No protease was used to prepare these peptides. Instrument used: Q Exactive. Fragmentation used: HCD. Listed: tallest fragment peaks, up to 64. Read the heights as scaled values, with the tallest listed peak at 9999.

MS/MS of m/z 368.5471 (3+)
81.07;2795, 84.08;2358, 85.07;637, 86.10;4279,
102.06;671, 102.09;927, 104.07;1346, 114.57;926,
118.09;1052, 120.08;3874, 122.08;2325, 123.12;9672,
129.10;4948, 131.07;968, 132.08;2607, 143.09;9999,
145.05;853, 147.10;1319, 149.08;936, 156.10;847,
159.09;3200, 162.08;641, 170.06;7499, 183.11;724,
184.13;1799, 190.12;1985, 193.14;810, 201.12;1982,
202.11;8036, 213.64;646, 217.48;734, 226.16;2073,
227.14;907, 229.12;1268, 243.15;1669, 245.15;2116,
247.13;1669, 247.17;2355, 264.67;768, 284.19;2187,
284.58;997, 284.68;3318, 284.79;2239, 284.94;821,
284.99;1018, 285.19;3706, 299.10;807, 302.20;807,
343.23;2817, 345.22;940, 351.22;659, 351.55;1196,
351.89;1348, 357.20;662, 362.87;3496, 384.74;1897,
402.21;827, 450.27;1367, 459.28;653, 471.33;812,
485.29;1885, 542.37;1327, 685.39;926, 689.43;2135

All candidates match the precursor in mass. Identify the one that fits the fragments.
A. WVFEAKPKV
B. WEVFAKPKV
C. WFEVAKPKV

Choose B, WEVFAKPKV. Matched fragment ions of the b and y series: 5 for A, 7 for B and 5 for C.

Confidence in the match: 0.99
Peaks accounted for: y1 +V 118.09; y3 +PK 343.23; y4 +K 471.33; y5 +A 542.37; y6 +F 689.43; y6(2+) 345.22; y8(2+) +EV 459.28; y8-H2O(2+) 450.27; parent-NH3(3+) 362.87; immonium K-NH3 84.08; immonium E 102.06; immonium F 120.08; immonium W 159.09